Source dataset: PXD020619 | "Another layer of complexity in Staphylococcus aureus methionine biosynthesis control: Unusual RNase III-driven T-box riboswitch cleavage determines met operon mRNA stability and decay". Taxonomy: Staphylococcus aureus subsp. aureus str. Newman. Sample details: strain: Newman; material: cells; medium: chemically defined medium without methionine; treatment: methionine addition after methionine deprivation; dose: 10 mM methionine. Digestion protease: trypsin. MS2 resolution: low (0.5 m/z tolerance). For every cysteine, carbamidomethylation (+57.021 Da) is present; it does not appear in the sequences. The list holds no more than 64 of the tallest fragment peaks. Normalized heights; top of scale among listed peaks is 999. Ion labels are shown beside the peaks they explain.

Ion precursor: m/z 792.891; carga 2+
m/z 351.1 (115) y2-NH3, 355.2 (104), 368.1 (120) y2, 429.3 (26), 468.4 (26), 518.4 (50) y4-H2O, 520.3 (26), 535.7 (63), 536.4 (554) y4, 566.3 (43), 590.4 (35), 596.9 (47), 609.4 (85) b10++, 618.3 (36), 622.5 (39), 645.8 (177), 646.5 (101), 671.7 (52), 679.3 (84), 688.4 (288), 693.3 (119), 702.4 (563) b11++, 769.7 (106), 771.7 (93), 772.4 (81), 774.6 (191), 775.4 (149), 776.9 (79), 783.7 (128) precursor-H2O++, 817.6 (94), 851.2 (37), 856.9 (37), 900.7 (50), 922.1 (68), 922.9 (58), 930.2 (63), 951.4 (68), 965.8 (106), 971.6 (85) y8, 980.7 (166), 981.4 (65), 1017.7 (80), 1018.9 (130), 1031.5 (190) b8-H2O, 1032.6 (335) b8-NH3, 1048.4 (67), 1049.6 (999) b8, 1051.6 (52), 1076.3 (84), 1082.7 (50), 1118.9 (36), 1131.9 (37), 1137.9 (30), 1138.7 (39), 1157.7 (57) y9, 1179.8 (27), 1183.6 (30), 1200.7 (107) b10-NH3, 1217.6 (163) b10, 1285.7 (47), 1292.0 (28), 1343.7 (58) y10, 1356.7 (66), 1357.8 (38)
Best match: QLWWGHQIPAWY
Conf.: almost certain
Formula: C80H101N19O16; Calculated mass: 1583.7674 Da; Bonds covered: 6 of 11; Species: Staphylococcus aureus; Observed mass: 1583.767 Da; Cleavage: one end was not made by the enzyme; Order not shown by the fragments: Q1-L2, G5-I8, P9-A10